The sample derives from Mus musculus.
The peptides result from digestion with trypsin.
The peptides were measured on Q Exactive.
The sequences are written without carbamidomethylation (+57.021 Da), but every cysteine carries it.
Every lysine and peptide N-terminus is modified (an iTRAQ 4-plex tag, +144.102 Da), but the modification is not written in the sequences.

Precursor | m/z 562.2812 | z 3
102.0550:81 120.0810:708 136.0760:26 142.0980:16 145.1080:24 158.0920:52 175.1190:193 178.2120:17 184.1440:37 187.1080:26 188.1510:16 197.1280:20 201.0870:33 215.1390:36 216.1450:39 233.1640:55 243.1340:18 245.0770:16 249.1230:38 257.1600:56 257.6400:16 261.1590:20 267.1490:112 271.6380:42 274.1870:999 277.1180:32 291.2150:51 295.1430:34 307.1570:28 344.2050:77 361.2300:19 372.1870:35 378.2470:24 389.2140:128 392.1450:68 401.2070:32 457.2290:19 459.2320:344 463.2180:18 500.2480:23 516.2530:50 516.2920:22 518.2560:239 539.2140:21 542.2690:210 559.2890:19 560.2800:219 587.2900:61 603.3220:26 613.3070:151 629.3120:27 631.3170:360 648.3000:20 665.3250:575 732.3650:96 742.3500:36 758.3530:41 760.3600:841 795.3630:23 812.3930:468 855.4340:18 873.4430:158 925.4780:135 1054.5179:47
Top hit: AQDTAELFFEDVR
How sure: 99%
Chemical formula: C72[13C]3H113N18[15N]O25 | Calculated monoisotopic mass: 1683.8226 Da | Precursor error: -0.5 ppm | From protein: Long-chain specific acyl-CoA dehydrogenase, mitochondrial (Acadl, P51174) | Residues the ladder does not order: none
Fragment ions:
102.0550: imm. E
120.0810: imm. F
145.1080: intact tag
158.0920: y1-NH3
175.1190: y1
188.1510: a1
201.0870: internal-AE
215.1390: internal-EL-CO
216.1450: b1
233.1640: internal-LF-CO
243.1340: internal-EL
245.0770: internal-ED
249.1230: internal-FE-CO
257.1600: y2-NH3
261.1590: internal-LF
267.1490: internal-FF-CO
274.1870: y2
277.1180: internal-FE
295.1430: internal-FF
344.2050: b2
372.1870: y3-NH3
389.2140: y3
392.1450: internal-FED
459.2320: b3
500.2480: y4-H2O
518.2560: y4
539.2140: internal-FFED
542.2690: b4-H2O
560.2800: b4
603.3220: a5
613.3070: b5-H2O
631.3170: b5
648.3000: y5-NH3
665.3250: y5
732.3650: a6
742.3500: b6-H2O
760.3600: b6
795.3630: y6-NH3
812.3930: y6
855.4340: b7-H2O
873.4430: b7
925.4780: y7
1054.5179: y8